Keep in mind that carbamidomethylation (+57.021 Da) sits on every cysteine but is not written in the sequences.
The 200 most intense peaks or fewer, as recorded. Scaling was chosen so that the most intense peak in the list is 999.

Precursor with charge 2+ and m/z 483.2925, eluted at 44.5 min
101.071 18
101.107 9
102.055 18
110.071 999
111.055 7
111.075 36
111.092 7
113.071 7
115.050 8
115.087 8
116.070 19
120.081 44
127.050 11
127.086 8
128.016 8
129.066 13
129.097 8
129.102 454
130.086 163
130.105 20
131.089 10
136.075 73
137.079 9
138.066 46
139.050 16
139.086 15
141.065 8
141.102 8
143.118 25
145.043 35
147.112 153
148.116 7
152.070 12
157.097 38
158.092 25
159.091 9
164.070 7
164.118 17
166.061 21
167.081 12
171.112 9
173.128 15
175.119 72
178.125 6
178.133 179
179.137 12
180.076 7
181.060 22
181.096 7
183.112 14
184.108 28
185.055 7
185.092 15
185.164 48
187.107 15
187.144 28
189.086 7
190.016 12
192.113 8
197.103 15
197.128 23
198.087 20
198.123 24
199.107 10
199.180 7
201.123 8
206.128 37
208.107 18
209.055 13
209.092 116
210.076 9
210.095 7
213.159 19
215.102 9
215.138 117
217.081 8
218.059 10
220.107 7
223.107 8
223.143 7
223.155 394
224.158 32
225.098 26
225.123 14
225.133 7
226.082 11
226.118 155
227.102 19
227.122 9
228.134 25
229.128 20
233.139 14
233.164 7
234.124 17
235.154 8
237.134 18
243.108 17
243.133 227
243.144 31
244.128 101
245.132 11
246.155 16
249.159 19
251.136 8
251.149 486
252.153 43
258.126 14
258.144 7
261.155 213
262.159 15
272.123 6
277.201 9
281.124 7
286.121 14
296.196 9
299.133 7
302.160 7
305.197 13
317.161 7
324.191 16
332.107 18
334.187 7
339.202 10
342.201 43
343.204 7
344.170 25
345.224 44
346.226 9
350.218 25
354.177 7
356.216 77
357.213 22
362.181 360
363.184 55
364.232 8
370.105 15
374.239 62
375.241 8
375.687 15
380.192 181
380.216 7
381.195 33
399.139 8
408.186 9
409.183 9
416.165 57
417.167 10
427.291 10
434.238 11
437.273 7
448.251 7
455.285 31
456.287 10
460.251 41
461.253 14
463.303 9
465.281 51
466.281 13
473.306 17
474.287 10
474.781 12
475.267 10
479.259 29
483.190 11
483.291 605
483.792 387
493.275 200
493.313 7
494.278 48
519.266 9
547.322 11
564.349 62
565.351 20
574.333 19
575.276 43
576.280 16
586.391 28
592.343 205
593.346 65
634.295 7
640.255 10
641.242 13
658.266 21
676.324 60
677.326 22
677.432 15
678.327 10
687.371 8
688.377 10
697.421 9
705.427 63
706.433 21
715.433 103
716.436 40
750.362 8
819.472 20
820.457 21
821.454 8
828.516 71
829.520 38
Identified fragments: immonium H = 110.07, precursor^2 = 483.29, b2 = 251.15, y1-H2O = 129.10, a2 = 223.16, precursor^2 M+1 = 483.79, b3-H2O = 362.18, internal LE = 243.13, y2 = 261.16, b5 = 592.34, b4 = 493.28, b3 = 380.19, y1-NH3 = 130.09, y1 = 147.11, internal LE-CO = 215.14, y6 = 715.43, y2-NH3 = 244.13, internal LEL = 356.22, y7 = 828.52, b5 M+1 = 593.35, b6 = 705.43, a5 = 564.35, y3 = 374.24, b3-H2O M+1 = 363.18, a4 = 465.28, internal LV-CO = 185.16, b4 M+1 = 494.28, b2 M+1 = 252.15, internal ELV = 342.20, y6 M+1 = 716.44, y7 M+1 = 829.52, immonium H M+1 = 111.08, b3 M+1 = 381.20, a2 M+1 = 224.16, internal LELV = 455.29, y2-H2O = 243.14, y5 = 586.39, internal IN = 228.13, y3-NH3 = 357.21, b6 M+1 = 706.43, b7 = 819.47, a5 M+1 = 565.35, y1-H2O M+1 = 130.11, b5-H2O = 574.33, internal LV = 213.16, immonium E = 102.06, y4 = 473.31, internal ELV-H2O = 324.19, a6 = 677.43, y2 M+1 = 262.16, internal LE-H2O = 225.12, b2-H2O = 233.14, a4 M+1 = 466.28, precursor-NH3^2 = 474.78, y2-NH3 M+1 = 245.13, y1-NH3 M+1 = 131.09, internal LELV M+1 = 456.29, b4-H2O = 475.27, precursor-H2O^2 = 474.29, immonium K = 101.11, y6-H2O = 697.42, y3 M+1 = 375.24, internal ELV M+1 = 343.20, y1 M+1 = 148.12
Leading candidate: HLELVINK
Assignment confidence: almost certain
Other possibilities: none
Elemental formula: C44H76N12O12 | Monoisotopic mass: 964.5706 Da | Intensity explained: 73% | Bond coverage: 7 of 7 | Stretches of unproven order: none

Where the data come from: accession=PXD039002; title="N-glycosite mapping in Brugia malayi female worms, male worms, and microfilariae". Organism: Brugia malayi. Enzyme: trypsin. Instrument used: Q Exactive. Fragmentation used: HCD.